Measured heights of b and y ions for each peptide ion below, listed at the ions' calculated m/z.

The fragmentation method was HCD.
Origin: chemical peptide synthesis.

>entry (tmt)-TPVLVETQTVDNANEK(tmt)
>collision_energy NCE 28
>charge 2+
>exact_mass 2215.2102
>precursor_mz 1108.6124
Peak m/z	Relative	Ion
331.218	1.00	b1
376.276	0.29	y1
505.318	0.11	y2
527.339	0.26	b3
619.361	0.14	y3
640.423	0.37	b4
690.398	0.08	y4
739.492	0.43	b5
804.441	0.55	y5
845.446	0.01	y13^2
868.534	0.28	b6
919.468	0.29	y6
943.507	0.33	y15^2
969.582	0.12	b7
1018.537	0.12	y7
1097.640	0.13	b8
1119.584	0.18	y8
1198.688	0.06	b9
1247.643	0.09	y9
1297.756	0.06	b10
1348.691	0.16	y10
1412.783	0.17	b11
1477.733	0.16	y11
1526.826	0.02	b12
1576.802	0.08	y12
1597.864	0.02	b13
1689.886	0.04	y13
1840.949	0.03	b15
1886.007	0.10	y15

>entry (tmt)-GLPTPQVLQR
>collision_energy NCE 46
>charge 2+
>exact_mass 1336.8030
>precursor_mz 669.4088
Peak m/z	Relative	Ion
175.119	0.48	y1
287.192	1.00	b1
303.178	0.08	y2
400.276	0.70	b2
416.262	0.08	y3
421.248	0.03	y7^2
497.328	0.08	b3
515.330	0.07	y4
598.376	0.61	b4
643.389	0.03	y5
740.441	0.15	y6
823.488	0.16	b6
841.489	0.02	y7
922.556	0.02	b7
938.542	0.13	y8
1051.626	0.01	y9

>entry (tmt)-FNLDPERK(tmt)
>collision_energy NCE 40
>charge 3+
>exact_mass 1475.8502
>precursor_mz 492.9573
Peak m/z	Relative	Ion
266.692	0.10	y2^2
331.213	0.02	y3^2
376.276	0.12	y1
377.239	0.09	b1
379.740	1.00	y4^2
491.282	0.20	b2
550.817	0.01	y7^2
604.366	0.14	b3
719.393	0.45	b4
758.472	0.02	y4

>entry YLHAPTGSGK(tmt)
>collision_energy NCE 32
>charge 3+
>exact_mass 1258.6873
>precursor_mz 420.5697
Peak m/z	Relative	Ion
188.642	0.05	y1^2
217.152	0.04	y2^2
260.668	0.06	y3^2
376.276	0.40	y1
414.214	0.25	b3
433.297	1.00	y2
485.251	0.22	b4
520.329	0.21	y3
577.351	0.23	y4
678.398	0.03	y5
683.351	0.03	b6
740.373	0.04	b7

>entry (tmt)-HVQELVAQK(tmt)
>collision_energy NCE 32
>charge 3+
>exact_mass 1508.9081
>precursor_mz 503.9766
Peak m/z	Relative	Ion
252.671	0.02	y2^2
288.189	0.01	y3^2
297.682	0.09	b3^2
362.203	0.44	b4^2
367.229	0.05	b1
376.276	0.19	y1
418.745	0.18	b5^2
466.298	0.07	b2
468.279	0.01	b6^2
503.798	0.06	b7^2
504.334	1.00	y2
575.371	0.32	y3
594.356	0.04	b3
674.440	0.10	y4
723.399	0.16	b4
787.524	0.01	y5
836.483	0.10	b5
935.551	0.02	b6

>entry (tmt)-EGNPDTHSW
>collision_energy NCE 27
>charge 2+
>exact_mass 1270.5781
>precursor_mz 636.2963
Peak m/z	Relative	Ion
205.097	0.03	y1
292.129	0.13	y2
359.213	0.03	b1
429.188	0.14	y3
490.735	0.61	b7^2
530.236	0.24	y4
534.251	1.00	b8^2
742.357	0.82	b5
843.405	0.68	b6
980.464	0.17	b7

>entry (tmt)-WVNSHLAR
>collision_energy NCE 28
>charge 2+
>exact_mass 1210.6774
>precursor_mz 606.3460
Peak m/z	Relative	Ion
175.119	1.00	y1
246.156	0.13	y2
359.240	0.08	y3
416.250	0.49	b1
427.230	0.75	b5^2
483.772	0.49	b6^2
496.299	0.11	y4
515.318	0.26	b2
519.290	0.40	b7^2
583.331	0.17	y5
629.361	0.17	b3
697.374	0.27	y6
716.393	0.25	b4
796.442	0.42	y7
853.452	0.20	b5
966.536	0.17	b6
1037.573	0.28	b7